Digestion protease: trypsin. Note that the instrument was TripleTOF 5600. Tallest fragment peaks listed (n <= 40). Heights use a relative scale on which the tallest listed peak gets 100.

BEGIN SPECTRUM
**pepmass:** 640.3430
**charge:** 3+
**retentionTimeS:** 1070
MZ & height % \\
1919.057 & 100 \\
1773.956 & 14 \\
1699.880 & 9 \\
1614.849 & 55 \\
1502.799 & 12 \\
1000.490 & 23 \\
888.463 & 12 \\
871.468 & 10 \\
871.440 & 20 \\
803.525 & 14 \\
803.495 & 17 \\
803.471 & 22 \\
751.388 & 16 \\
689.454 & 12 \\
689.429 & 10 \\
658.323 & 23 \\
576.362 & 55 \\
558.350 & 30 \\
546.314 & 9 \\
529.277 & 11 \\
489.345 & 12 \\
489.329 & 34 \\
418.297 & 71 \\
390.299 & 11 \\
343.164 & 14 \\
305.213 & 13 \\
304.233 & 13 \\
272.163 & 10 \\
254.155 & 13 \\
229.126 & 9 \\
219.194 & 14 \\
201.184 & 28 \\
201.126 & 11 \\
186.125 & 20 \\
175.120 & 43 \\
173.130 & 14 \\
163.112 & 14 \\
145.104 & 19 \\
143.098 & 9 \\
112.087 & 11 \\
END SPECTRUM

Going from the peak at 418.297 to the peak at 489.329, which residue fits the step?
The two peaks differ by 71.032; this matches alanine (A), residue mass 71.037.

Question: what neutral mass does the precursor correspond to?
Subtract 1.00728 from the m/z and multiply the result by 3: 1918.007 Da.

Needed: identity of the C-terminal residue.
Arginine (R).

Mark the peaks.
- y1, 175.120
- y4, 546.314
- y7, 888.463
- y13++, 751.388
- b1, 418.297
- b2, 489.329
- b3, 576.362
- b4, 689.454
- b5, 803.495
- y4-NH3, 529.277
- y5-NH3, 658.323
- y7-NH3, 871.440
- y8-NH3, 1000.490
- b3-H2O, 558.350
- a1, 390.299
- parent, 1919.057
- int SI-CO, 173.130
- int SI, 201.126
- int ASI, 272.163
- int NVE, 343.164
- immonium R-NH3, 112.087
- tag ion, 305.213

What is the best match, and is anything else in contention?
[+304.2054]-LASINVENVETNRR
Posterior probability: 99%

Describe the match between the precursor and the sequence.
By calculation the m/z is 640.3586, which means an error of -24.3 ppm.

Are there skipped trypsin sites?
After R13; 1 in total.

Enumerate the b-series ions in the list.
b1, b2, b3, b4 and b5.